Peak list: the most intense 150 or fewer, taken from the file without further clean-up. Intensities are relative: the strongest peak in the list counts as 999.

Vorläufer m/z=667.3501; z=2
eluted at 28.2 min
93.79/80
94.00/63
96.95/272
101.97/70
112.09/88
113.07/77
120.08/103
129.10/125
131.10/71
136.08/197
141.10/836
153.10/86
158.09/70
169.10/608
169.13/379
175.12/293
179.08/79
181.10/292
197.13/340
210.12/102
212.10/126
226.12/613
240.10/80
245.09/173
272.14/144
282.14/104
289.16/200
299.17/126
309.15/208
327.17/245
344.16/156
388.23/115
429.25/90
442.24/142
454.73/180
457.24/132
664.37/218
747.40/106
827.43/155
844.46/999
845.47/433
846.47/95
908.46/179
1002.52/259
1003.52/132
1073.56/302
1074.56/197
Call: VPAGTPM(+15.99)YLVNR (prob. 98%)
Mods: oxidation on M7 | Calculated monoisotopic mass: 1332.6860 Da | Precursor error: -0.3 ppm | Intensity explained: 47% | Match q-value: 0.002 | Precursor neutral mass: 1332.686 Da | Order not fixed by the main ion series: V1-P2, A3-T5, P6-M7, Y8-L9
Peak assignments:
175.12 → y1
289.16 → y2
388.23 → y3
664.37 → y5
908.46 → y7
454.73 → y7^2
197.13 → b2
158.09 → y1-NH3
272.14 → y2-NH3
844.46 → y7-CH4SO
169.13 → a2
226.12 → int(PAG)
327.17 → int(PAGT)
112.09 → imm. R-NH3
136.08 → imm. Y
845.47 → y7-CH4SO 13C
846.47 → y7-CH4SO 13C2

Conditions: Digested with trypsin. Dissociation method: HCD.